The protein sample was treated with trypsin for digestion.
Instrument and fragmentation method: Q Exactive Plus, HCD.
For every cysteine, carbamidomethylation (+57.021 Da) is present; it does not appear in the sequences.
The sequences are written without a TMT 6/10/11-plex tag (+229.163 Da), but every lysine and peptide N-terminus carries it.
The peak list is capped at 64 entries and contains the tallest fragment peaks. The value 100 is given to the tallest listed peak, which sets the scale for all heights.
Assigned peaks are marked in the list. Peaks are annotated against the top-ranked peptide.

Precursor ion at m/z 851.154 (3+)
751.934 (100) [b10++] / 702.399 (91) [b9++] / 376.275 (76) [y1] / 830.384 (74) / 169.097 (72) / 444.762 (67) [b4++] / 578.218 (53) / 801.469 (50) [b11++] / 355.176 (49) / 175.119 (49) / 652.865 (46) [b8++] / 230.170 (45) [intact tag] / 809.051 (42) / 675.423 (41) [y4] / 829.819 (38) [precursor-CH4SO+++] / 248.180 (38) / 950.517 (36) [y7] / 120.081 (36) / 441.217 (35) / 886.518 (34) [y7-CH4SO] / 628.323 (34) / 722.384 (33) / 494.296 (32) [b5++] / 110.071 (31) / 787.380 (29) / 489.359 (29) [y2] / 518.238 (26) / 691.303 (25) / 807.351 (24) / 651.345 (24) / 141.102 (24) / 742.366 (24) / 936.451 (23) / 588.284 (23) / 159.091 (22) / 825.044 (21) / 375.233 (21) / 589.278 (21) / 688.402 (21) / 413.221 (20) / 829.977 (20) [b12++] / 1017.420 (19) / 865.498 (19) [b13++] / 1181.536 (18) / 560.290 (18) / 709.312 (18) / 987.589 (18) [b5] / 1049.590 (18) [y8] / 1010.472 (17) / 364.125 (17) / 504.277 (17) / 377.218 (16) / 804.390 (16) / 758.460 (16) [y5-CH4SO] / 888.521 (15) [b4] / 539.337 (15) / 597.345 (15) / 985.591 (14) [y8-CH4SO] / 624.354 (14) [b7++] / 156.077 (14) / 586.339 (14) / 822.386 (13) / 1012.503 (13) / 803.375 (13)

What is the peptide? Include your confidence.
ADKDVPYGVVVGAM[Oxidation]GEIK
P(correct): 99%
Other possibilities: n/a